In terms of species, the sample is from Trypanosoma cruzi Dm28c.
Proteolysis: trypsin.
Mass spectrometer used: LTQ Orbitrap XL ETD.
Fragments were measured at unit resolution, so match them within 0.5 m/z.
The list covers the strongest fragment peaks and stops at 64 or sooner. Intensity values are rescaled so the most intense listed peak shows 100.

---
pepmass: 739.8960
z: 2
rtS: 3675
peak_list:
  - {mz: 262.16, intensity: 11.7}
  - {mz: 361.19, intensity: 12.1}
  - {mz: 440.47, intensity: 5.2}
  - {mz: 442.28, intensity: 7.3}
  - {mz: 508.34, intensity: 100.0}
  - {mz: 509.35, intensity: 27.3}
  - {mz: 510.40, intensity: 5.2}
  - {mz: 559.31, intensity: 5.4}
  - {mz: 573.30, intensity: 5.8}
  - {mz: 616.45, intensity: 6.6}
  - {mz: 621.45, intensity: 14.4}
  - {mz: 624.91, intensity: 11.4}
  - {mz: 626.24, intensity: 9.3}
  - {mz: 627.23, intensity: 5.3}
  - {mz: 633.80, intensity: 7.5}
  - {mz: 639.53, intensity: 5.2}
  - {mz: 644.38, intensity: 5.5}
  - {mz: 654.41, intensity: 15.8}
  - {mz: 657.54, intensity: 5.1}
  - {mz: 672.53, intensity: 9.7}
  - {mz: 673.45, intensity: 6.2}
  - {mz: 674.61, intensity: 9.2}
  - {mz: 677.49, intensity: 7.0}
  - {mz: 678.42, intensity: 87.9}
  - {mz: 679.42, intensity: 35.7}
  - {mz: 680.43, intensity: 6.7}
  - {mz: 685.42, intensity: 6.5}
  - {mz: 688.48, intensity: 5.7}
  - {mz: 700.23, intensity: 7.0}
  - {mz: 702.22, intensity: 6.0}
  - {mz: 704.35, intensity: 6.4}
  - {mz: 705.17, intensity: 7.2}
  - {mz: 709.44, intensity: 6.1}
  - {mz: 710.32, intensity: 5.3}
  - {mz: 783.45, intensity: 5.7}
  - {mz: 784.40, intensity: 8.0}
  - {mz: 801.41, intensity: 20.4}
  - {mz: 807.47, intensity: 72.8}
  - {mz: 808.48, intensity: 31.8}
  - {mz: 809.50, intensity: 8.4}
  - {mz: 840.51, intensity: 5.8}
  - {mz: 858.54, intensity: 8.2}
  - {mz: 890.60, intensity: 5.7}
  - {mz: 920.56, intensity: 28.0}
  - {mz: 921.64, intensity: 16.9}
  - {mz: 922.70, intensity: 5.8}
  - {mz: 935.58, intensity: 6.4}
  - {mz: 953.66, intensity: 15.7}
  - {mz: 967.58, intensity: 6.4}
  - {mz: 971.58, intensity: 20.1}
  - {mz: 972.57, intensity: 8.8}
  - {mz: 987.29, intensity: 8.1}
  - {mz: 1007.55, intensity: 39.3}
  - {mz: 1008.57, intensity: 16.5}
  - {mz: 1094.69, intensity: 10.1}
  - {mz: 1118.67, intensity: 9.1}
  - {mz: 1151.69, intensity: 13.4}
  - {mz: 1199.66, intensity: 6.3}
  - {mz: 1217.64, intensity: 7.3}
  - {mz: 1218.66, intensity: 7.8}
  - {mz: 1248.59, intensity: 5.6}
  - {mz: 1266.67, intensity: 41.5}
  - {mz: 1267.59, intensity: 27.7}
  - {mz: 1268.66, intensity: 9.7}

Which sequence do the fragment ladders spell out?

The precursor sits at m/z 739.8960 with charge 2+, so the neutral mass is 1477.777 Da.

y ladder, read from the C-terminal end, beginning with water plus a proton (19.018):
y2 262.16: +243.14 = a gap that fits D + K/Q, or E + N, or G + W, or R + S (order open)
y3 361.19: +99.03 = V
y4 508.34: +147.15 = F
y5 621.45: +113.11 = L/I
y6 678.42: +56.97 = G
y7 807.47: +129.05 = E
y8 920.56: +113.09 = L/I
y9 1007.55: +86.99 = S
y10 1094.69: +87.14 = S
y11 1151.69: +57.00 = G
y12 1266.67: +114.98 = D
Last y ion to MH+: 212.11 = a gap that fits D + P, or L/I + V (order open)

Reading the b ions from the N-terminus, with a proton (1.007) as the start:
b 559.31: +558.30 = a stretch that the mass alone does not identify
b 672.53: +113.22 = L/I
b 801.41: +128.88 = E
b 858.54: +57.13 = G
b 971.58: +113.04 = L/I
b 1118.67: +147.09 = F
b 1217.64: +98.97 = V
What remains between the final b ion and the whole peptide (MH+, less water)? 243.13 = a gap that fits D + K/Q, or E + N, or G + W, or R + S (order open)

From these steps alone: [gap 212.11]DGSSLEGLFV[gap 243.14]. Any L could be I.

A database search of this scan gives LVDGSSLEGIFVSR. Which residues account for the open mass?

212.11 Da is LV, whose residues add up to 212.152.
243.14 Da is SR, whose residues add up to 243.133.
Its calculated mass is 1477.778 Da, and the precursor gives 1477.777.

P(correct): 99%
Peak identities: y2 = 262.16 | y3 = 361.19 | y4 = 508.34 | y4 isotope = 509.35 | b6 = 559.31 | y5 = 621.45 | y12-H2O++ = 624.91 | y12++ = 633.80 | a7 = 644.38 | b7-H2O = 654.41 | b7 = 672.53 | y13-H2O++ = 674.61 | y6 = 678.42 | y6 isotope = 679.42 | b8-H2O = 783.45 | b8-NH3 = 784.40 | b8 = 801.41 | y7 = 807.47 | y7 isotope = 808.48 | b9-H2O = 840.51 | b9 = 858.54 | y8 = 920.56 | y8 isotope = 921.64 | b10 = 971.58 | b10 isotope = 972.57 | y9 = 1007.55 | y9 isotope = 1008.57 | y10 = 1094.69 | b11 = 1118.67 | y11 = 1151.69 | b12-H2O = 1199.66 | b12 = 1217.64 | y12-H2O = 1248.59 | y12 = 1266.67 | y12 isotope = 1267.59